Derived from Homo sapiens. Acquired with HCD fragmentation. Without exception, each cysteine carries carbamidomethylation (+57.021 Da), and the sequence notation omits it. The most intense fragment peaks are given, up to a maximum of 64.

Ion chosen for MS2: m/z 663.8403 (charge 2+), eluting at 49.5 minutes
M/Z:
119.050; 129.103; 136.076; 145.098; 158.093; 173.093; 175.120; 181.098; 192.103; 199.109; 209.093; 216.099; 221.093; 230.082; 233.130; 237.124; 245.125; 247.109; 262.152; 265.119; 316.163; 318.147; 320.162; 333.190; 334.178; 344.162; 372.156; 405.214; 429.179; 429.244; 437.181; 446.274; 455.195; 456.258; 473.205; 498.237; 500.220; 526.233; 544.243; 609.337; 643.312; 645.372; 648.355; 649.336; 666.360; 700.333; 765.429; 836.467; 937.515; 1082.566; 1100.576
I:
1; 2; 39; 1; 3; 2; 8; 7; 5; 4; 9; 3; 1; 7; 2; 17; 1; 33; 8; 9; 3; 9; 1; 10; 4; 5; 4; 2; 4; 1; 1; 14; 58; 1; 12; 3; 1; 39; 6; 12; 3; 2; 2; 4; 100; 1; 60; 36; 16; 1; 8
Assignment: EPYTAVGYLASR (confidence 0.99)
Precursor mass error: +3.4 ppm | Matched intensity: 74% | Source protein: Guanine nucleotide-binding protein-like 1 (GNL1, P36915)
Annotated peaks:
- 666.360: y6
- 765.429: y7
- 136.076: Imm-Y
- 836.467: y8
- 247.109: YT-H2O internal
- 237.124: YT-CO internal
- 937.515: y9
- 446.274: y4
- 609.337: y5
- 473.205: b4-H2O
- 333.190: y3
- 265.119: YT internal
- 209.093: b2-H2O
- 1100.576: y10
- 175.120: y1
- 262.152: y2
- 544.243: b5-H2O
- 334.178: GYL internal
- 199.109: a2
- 649.336: y6-NH3
- 372.156: b3-H2O
- 643.312: b6-H2O
- 316.163: y3-NH3
- 158.093: y1-NH3
- 173.093: TA internal
- 648.355: y6-H2O
- 405.214: GYLA internal
- 145.098: TA-CO internal
- 221.093: GY internal
- 429.244: y4-NH3
- 245.125: y2-NH3
- 700.333: b7-H2O
- 1082.566: y10-H2O
- 320.162: VGY internal